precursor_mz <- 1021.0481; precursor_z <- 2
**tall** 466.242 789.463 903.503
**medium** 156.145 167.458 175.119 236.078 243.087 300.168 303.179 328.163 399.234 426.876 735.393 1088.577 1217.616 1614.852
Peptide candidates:
- VGGGGVGGGLLENANPLIYQR, very likely, 90%
Calculated mass: 2040.0752 Da; Precursor mass error: +3.1 ppm; Backbone bonds with an ion: 9 of 20; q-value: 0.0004; Protein match: Cytosolic iron-sulfur assembly component 2B (CIAO2B, Q9Y3D0); Protein's organism: Homo sapiens; Measured neutral mass: 2040.082 Da
Identified fragments: y(1) (175.12) | a(5) (300.17) | y(2) (303.18) | b(5) (328.16) | y(3) (466.24) | y(6) (789.46) | y(7) (903.50) | y(9) (1088.58) | y(10) (1217.62) | y(15) (1614.85)

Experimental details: Sampled organism(s): Homo sapiens. Recorded for this sample: run type: fraction series; material: kidney cortex biopsy, pooled; fraction: gel slice 21. Digested with trypsin. Note that the instrument was Q Exactive HF.